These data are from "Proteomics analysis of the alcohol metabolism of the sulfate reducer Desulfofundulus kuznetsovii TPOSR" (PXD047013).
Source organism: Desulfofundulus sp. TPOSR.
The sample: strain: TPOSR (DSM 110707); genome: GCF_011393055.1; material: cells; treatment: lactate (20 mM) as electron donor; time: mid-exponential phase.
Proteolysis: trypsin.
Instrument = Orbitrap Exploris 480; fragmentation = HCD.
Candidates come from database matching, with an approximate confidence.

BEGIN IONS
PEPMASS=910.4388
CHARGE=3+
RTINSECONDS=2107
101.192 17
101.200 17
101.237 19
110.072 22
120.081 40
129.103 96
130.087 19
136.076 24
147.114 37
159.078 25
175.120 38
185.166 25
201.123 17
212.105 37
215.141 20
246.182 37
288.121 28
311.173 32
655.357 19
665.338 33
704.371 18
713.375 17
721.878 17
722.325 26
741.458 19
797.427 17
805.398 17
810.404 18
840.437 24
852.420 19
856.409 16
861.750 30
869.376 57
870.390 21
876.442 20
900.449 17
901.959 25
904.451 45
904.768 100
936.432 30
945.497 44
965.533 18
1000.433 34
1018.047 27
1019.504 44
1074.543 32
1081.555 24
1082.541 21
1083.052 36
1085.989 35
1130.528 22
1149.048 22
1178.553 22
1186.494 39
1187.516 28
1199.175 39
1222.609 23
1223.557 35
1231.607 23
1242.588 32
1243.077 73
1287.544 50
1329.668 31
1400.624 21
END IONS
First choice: unassigned
Measured neutral mass: 2728.295 Da